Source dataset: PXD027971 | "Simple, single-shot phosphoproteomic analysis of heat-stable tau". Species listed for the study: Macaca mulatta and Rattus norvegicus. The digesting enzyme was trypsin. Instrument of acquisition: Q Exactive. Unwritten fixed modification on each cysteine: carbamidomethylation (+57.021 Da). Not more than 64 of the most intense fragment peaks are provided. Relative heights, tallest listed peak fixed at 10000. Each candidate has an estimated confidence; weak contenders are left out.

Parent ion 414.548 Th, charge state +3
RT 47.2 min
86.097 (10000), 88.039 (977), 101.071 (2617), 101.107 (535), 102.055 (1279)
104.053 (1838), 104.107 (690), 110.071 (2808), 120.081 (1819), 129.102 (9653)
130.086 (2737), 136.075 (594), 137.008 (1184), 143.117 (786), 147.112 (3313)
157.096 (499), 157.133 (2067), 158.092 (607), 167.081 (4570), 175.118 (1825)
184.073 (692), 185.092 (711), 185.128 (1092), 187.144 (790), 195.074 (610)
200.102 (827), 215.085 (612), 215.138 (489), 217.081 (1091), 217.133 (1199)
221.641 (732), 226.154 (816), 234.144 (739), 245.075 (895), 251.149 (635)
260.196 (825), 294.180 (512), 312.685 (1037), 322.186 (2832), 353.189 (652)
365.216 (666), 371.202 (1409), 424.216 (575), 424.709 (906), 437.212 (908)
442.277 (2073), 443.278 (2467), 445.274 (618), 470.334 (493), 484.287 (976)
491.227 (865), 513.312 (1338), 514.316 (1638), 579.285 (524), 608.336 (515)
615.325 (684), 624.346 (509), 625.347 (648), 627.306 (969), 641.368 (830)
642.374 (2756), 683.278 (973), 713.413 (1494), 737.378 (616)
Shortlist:
1. KPSQADMLHSK, 99%
Elemental formula: C52H88N16O17S
Calculated mass: 1240.6234 Da
Explained intensity: 45%
Cleavages seen: 7 of 10
Fragment annotation: 86.097 Imm-L/I; 129.102 y1-H2O; 147.112 y1; 110.071 Imm-H; 130.086 y1-NH3; 101.071 Imm-Q; 104.053 Imm-M; 371.202 y3; 88.039 Imm-D; 484.287 y4; 627.306 b6; 226.154 b2; 234.144 y2; 615.325 y5; 353.189 y3-H2O; 424.216 b4-NH3; 101.107 a1; 157.096 b3²⁺